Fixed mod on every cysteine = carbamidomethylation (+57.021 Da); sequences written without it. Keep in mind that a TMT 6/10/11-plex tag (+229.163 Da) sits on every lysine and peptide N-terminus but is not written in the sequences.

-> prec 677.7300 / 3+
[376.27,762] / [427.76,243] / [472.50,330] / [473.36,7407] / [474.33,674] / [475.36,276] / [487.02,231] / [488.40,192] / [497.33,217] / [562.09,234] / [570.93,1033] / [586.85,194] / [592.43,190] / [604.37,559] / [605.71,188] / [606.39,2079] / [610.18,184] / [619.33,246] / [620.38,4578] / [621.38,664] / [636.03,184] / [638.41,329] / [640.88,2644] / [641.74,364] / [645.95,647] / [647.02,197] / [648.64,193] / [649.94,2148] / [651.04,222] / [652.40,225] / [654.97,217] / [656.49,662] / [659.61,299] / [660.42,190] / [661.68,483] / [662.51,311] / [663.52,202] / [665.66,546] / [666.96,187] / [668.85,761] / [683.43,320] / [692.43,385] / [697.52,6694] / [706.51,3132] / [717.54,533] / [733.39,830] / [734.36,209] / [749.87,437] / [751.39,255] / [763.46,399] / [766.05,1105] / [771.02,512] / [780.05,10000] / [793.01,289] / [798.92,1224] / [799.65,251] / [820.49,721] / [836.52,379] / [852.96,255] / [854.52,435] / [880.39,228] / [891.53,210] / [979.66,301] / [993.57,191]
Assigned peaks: y1 (376.27), y2 (473.36), y3 (620.38), y4 (733.39), y5 (820.49), y6 (891.53), b5 (763.46), b7 (993.57), b7 2+ (497.33), b8 2+ (570.93), b9 2+ (606.39), b10 2+ (649.94), b11 2+ (706.51), b12 2+ (780.05), b10-H2O 2+ (640.88), b11-H2O 2+ (697.52), y2 isotope (474.33), y3 isotope (621.38), y4 isotope (734.36)
Possible identities:
1. IHLAVTEM[+15.9949]ASLFPK, 99%
PTMs: oxidation on M8 | Chemical formula: C88[13C]8H157N19[15N]2O24S | Mass error: +2.0 ppm | Matched intensity: 73% | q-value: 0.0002 | Protein's organism: Homo sapiens

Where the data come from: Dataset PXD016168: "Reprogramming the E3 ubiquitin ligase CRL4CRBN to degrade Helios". The sample material stems from Homo sapiens. The study develops small-molecule molecular glues that reprogram the CRL4-CRBN E3 ligase to degrade the Treg transcription factor Helios. Global proteomics in Jurkat cells treated with DMSO (triplicate) or 1 µM of compound ALV1 or ALV2 for 4 hours assesses degradation selectivity, with all conditions multiplexed in one TMT 11-plex pool analysed as 24 fractions. Recorded for this sample: run type: fraction series; strain: Jurkat; material: cells; health: T-cell acute lymphoblastic leukemia cell line; time: 4 hours; tmt channels: vehicle (DMSO) x3, ALV1 1 µM, ALV2 1 µM; fraction: 4. The peptides result from digestion with trypsin. The spectra come from Orbitrap Fusion Lumos, and fragmentation was by CID. The fragment scans are low resolution (about ±0.5 m/z).